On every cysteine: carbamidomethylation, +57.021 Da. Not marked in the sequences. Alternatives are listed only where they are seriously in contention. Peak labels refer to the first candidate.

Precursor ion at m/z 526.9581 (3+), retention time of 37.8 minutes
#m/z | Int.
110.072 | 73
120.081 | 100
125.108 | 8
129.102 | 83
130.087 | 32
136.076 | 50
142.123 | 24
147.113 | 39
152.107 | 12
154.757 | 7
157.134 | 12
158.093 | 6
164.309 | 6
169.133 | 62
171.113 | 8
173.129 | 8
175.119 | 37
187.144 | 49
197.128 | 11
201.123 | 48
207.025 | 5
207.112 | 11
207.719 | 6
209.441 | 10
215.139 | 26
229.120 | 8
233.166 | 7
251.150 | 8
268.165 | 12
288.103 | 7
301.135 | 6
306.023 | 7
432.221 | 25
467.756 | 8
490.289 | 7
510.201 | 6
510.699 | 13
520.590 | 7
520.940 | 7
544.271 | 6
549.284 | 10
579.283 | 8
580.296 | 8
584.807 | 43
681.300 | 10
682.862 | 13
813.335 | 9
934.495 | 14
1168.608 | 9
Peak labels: y1+ +K at 147.113, y4+ +ETI at 490.289, y8+ at 934.495, y8++ at 467.756, y9++ +Y at 549.284, y10+ +A at 1168.608, y10++ at 584.807, y12++ +PV at 682.862, b2+ +LT at 215.139, y1-H2O+ at 129.102, y1-NH3+ at 130.087, b2-H2O+ at 197.128, a2+ at 187.144, int(PVA) at 268.165, imm. Y at 136.076
Peptide call: LTPVAYGCKVETIK - fairly confident, 90%
Elemental formula: C71H119N17O21S
Error: +2.4 ppm
Explained intensity: 41%
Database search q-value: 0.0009
Source protein: 6-phosphofructo-2-kinase/fructose-2,6-bisphosphatase 2 (PFKFB2, O60825)
Position in protein: 423-436
Neutral mass: 1577.852 Da
Order not fixed by the main ion series: L1-T2, P3-V4, G7-V10, E11-I13

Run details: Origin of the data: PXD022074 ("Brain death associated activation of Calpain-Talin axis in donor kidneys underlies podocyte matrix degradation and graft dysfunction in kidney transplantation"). This one is from Homo sapiens. Conditions of this sample: run type: fraction series; material: kidney cortex biopsy, pooled; fraction: gel slice 13. The protease used was trypsin. The instrument in this experiment was Q Exactive HF.